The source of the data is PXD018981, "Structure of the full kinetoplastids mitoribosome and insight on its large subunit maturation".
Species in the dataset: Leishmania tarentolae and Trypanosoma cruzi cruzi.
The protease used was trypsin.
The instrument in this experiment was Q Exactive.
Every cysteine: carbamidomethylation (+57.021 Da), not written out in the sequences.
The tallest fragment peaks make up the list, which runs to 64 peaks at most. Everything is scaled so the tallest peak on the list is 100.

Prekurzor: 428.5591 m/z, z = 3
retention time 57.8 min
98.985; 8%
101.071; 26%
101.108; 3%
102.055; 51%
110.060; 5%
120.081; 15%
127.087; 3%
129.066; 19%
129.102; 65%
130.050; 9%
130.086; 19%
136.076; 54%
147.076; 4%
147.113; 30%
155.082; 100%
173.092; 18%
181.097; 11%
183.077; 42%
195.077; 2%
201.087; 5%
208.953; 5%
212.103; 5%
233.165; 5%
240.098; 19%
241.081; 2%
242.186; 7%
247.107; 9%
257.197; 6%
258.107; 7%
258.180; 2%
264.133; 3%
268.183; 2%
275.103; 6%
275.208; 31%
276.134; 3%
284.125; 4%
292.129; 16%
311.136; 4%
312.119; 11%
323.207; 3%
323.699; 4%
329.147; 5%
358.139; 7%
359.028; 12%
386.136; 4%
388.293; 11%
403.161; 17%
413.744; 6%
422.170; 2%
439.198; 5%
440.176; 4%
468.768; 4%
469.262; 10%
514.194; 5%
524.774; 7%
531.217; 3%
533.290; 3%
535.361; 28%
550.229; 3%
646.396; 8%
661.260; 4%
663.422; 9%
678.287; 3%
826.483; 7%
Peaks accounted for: y1-H2O = 129.102; Y immonium = 136.076; a1 = 102.055; b2-H2O = 183.077; y2 = 275.208; y1 = 147.113; y4 = 535.361; Q immonium = 101.071; y1-NH3 = 130.086; int. EQ-H2O = 240.098; a2 = 173.092; int. QY = 292.129; F immonium = 120.081; b3-H2O = 312.119; y3 = 388.293; y7-NH3 2+ = 469.262; y5 = 663.422; y5-NH3 = 646.396; int. IK = 242.186; int. EQ = 258.107; y6 = 826.483; y6 2+ = 413.744; y2-H2O = 257.197; b2 = 201.087; int. AEQ = 329.147; int. YQF = 439.198; y5-NH3 2+ = 323.699; int. AEQ-H2O = 311.136; b4-H2O = 440.176; int. QY-CO = 264.133; y8-H2O 2+ = 533.290; K immonium = 101.108; int. QF = 276.134; y4 2+ = 268.183; y2-NH3 = 258.180
Candidate sequences: {"EAEQYQFIKK": 0.99}
Modifications: none
Formula: C59H90N14O18
Theoretical neutral mass: 1282.6558 Da
Precursor error: -0.2 ppm
Matched intensity: 66%
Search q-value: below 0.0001
Residues the ladder does not order: E1-A2, E3-Q4